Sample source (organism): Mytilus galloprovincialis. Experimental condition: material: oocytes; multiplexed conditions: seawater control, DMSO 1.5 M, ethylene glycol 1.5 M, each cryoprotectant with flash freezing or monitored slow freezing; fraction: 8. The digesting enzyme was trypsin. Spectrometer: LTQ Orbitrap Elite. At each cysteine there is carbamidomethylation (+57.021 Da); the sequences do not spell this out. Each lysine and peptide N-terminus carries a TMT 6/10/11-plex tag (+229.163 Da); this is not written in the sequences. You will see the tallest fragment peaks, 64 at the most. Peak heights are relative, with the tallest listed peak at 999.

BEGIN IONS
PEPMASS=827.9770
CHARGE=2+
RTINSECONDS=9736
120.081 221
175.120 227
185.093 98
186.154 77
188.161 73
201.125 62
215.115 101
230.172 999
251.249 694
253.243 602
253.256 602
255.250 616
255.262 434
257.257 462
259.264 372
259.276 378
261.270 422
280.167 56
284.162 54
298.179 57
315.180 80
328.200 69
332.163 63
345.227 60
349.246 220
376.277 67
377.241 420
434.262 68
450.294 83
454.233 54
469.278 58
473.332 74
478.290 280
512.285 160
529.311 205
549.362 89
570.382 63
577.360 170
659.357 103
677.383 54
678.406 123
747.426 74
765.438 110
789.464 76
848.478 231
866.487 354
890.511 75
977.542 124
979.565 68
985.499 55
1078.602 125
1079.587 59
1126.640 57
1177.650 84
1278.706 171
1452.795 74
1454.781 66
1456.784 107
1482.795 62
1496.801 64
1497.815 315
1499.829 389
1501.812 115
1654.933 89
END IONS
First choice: FTVTSTIFPSLGR, 0.99
Mods: only the fixed ones
Monoisotopic mass: 1653.9293 Da
Mass error: +6.1 ppm
Bond coverage: 10 of 12
Species: Mytilus galloprovincialis
Observed mass: 1653.939 Da
Residues the ladder does not order: P9-S10, L11-G12
Fragment assignments:
ion	m/z
imm(F)	120.081
y1	175.120
y2-NH3	215.115
whole tag	230.172
internal-PSL-H2O	280.167
internal-PSL	298.179
y3-NH3	328.200
internal-FPS	332.163
y3	345.227
a1	349.246
b1	377.241
a2	450.294
b2	478.290
y5-NH3	512.285
y5	529.311
a3	549.362
b3	577.360
y6-NH3	659.357
b4	678.406
b5-H2O	747.426
b5	765.438
y7	789.464
b6-H2O	848.478
b6	866.487
y8	890.511
y9	977.542
b7	979.565
y10	1078.602
b8	1126.640
y11	1177.650
y12	1278.706